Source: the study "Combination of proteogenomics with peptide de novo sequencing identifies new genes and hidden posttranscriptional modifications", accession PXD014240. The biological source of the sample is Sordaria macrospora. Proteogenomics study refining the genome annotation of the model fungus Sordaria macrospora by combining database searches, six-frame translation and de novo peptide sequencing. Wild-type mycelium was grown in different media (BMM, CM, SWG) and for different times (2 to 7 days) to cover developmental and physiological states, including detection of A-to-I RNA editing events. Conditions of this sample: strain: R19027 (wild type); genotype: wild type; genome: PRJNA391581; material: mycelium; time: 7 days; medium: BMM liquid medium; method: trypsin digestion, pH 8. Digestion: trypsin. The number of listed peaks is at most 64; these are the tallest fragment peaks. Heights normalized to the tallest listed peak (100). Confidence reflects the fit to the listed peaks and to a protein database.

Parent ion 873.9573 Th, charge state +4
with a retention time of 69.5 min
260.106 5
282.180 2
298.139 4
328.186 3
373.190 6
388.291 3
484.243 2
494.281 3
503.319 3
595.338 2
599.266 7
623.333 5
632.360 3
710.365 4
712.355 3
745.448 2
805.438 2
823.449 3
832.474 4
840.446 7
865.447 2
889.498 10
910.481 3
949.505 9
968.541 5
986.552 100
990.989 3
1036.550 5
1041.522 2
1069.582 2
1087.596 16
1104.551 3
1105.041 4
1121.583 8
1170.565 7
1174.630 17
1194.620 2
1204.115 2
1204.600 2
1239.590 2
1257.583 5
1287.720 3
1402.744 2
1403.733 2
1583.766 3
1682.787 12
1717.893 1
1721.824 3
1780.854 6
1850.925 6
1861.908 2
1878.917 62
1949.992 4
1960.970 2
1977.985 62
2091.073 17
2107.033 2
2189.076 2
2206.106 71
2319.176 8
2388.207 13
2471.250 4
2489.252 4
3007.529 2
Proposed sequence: VC[Carbamidomethyl]IIHSLSMESPGRDPVVIDLSTPGSLEDLKK
Confidence: confident
Close rivals: n/a
Monoisotopic mass: 3491.8004 Da | Error: -0.1 ppm | Matched intensity: 85% | Bonds covered: 23 of 31 | Source protein: Rho GDP-dissociation inhibitor (SMACR_04679, A0A8S8ZS16) | Organism: Sordaria macrospora | Observed mass: 3491.800 Da
Fragment assignments:
260.106 5 b2
282.180 2 ?
298.139 4 ?
328.186 3 VID internal
373.190 6 b3
388.291 3 y3
484.243 2 PGSLE internal
494.281 3 ?
503.319 3 y4
595.338 2 a5
599.266 7 PGSLED internal
623.333 5 b5
632.360 3 y5
710.365 4 b6
712.355 3 ?
745.448 2 y6
805.438 2 b7-H2O
823.449 3 b7
832.474 4 y7
840.446 7 ?
865.447 2 ?
889.498 10 y8
910.481 3 b8
949.505 9 ?
968.541 5 y9-H2O
986.552 100 y9
990.989 3 ?
1036.550 5 ?
1041.522 2 b9
1069.582 2 y10-H2O
1087.596 16 y10
1104.551 3 ?
1105.041 4 ?
1121.583 8 ?
1170.565 7 b10
1174.630 17 y11
1194.620 2 ?
1204.115 2 ?
1204.600 2 ?
1239.590 2 b11-H2O
1257.583 5 ?
1287.720 3 y12
1402.744 2 y13
1403.733 2 ?
1583.766 3 ?
1682.787 12 b15
1717.893 1 ?
1721.824 3 ?
1780.854 6 ?
1850.925 6 a17
1861.908 2 b17-NH3
1878.917 62 b17
1949.992 4 a18
1960.970 2 b18-NH3
1977.985 62 b18
2091.073 17 b19
2107.033 2 ?
2189.076 2 b20-NH3
2206.106 71 b20
2319.176 8 b21
2388.207 13 b22-H2O
2471.250 4 ?
2489.252 4 b23-H2O
3007.529 2 y28